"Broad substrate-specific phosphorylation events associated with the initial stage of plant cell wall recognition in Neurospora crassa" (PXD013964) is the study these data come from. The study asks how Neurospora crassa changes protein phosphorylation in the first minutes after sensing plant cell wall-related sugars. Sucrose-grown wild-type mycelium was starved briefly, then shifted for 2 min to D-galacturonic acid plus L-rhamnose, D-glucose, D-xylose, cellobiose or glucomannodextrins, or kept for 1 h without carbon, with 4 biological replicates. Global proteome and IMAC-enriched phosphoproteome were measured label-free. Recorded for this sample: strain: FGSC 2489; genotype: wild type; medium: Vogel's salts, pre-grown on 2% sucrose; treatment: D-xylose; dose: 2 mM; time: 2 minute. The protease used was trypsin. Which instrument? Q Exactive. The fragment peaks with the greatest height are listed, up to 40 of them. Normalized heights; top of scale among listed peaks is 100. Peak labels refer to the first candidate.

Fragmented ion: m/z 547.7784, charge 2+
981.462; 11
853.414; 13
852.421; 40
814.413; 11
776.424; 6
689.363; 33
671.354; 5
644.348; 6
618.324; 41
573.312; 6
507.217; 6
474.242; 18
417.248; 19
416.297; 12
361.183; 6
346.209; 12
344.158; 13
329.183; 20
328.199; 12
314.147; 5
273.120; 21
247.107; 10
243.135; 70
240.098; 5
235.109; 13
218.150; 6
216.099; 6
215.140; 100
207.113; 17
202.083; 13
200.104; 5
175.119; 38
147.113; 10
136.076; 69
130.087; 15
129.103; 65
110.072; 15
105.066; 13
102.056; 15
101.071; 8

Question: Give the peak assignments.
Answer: [(101.071, "Q immonium"), (102.056, "E immonium"), (129.103, "y1-H2O"), (130.087, "y1-NH3"), (136.076, "Y immonium"), (147.113, "y1"), (200.104, "int AQ"), (202.083, "int SN"), (207.113, "int YA-CO"), (215.140, "a2"), (218.150, "y2"), (235.109, "int YA"), (243.135, "b2"), (273.120, "int ASN"), (314.147, "int NAQ"), (328.199, "y3-H2O"), (329.183, "y3-NH3"), (344.158, "int ASNA"), (346.209, "y3"), (417.248, "y4"), (618.324, "y6"), (671.354, "y7-H2O"), (689.363, "y7"), (852.421, "y8"), (981.462, "y9")]

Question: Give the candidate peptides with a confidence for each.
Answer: IEYASNAQAK
Assignment confidence: 99%

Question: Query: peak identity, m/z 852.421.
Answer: The peak at m/z 852.421 is the ion y8, which here means the last 8 residues (YASNAQAK), charge 1+.